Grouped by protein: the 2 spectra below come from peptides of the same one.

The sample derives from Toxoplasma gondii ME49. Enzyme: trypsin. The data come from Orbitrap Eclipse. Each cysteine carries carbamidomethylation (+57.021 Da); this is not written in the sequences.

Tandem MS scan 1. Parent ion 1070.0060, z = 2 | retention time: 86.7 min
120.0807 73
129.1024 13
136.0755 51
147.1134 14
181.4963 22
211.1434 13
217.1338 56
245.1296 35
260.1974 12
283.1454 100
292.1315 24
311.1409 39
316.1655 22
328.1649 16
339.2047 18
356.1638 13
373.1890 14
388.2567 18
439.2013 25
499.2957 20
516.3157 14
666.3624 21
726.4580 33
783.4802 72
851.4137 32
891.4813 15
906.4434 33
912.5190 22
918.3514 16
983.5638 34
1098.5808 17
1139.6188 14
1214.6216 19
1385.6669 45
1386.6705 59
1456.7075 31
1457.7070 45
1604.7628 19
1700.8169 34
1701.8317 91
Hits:
1. FYQPFAGDDDAEGPLQQLK 0.99
Fragment ions:
283.1454 a2
120.0807 imm. F
783.4802 y7
1386.6705 y13 iso1
217.1338 int(PF-CO)
136.0755 imm. Y
1457.7070 y14 iso1
1385.6669 y13
311.1409 b2
245.1296 int(PF)
1700.8169 y16
983.5638 y9
726.4580 y6
906.4434 y17-NH3++
1456.7075 y14
439.2013 b3
292.1315 int(YQ)
912.5190 y8
316.1655 int(PFA)
499.2957 y4-NH3
388.2567 y3
339.2047 int(PLQ)
1098.5808 y10
516.3157 y4
147.1134 y1
373.1890 int(QPF)
211.1434 int(PL)
129.1024 y1-H2O
260.1974 y2

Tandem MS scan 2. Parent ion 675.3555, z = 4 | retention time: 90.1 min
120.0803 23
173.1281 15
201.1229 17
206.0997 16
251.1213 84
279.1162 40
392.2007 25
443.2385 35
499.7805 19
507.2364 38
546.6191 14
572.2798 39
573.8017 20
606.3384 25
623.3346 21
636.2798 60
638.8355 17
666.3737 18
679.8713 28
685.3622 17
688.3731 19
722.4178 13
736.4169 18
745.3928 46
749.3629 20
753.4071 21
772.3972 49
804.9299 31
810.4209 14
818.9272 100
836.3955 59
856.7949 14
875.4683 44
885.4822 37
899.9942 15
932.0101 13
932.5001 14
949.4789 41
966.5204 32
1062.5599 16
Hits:
1. MFLVPRPNSPHVNFILSLENAM(ox)R 0.99
Fragment ions:
818.9272 b14++
251.1213 a2
636.2798 y5
836.3955 y7
772.3972 y7-CH4SO
745.3928 b13++
875.4683 b15++
949.4789 y8
279.1162 b2
572.2798 y5-CH4SO
507.2364 y4
885.4822 y8-CH4SO
443.2385 y4-CH4SO
966.5204 b17-H2O++
392.2007 b3
120.0803 imm. F
749.3629 y6
688.3731 b12++
638.8355 b11++
685.3622 y6-CH4SO
201.1229 int(LS)
1062.5599 y9
173.1281 int(LS-CO)
810.4209 b14-NH3++
932.0101 b16++

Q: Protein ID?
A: FACT complex subunit SSRP1 (SSRP1, A0A125YVQ6).

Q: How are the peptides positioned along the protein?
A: FYQPFAGDDDAEGPLQQLK (193-211), MFLVPRPNSPHVNFILSLENAMR (271-293).

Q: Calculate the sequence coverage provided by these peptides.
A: Coverage 8% (42/539 residues).